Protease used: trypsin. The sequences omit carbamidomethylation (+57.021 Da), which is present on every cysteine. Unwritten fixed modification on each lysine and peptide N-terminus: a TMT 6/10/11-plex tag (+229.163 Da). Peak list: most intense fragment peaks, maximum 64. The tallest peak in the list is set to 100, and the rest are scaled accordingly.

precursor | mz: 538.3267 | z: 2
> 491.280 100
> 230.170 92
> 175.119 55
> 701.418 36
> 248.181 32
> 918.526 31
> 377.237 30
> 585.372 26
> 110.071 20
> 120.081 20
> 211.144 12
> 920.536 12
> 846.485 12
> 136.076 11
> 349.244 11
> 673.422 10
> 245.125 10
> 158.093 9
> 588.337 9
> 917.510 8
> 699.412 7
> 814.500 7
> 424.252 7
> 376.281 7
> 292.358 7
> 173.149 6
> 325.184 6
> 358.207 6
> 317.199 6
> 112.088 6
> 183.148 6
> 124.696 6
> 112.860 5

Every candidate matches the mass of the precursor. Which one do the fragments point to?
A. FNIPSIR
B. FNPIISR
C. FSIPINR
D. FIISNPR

Option: B; peptide: FNPIISR.

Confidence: 99%
Explained peaks: b2 = 491.28, intact tag = 230.17, y1 = 175.12, b4 = 701.42, b1 = 377.24, y5 = 585.37, immonium F = 120.08, int PI = 211.14, a1 = 349.24, a4 = 673.42, y2-17 = 245.13, y1-17 = 158.09, b3 = 588.34, y6 = 699.41, b5 = 814.50, int NPI = 325.18, y3-17 = 358.21, immonium R-17 = 112.09, int PI-28 = 183.15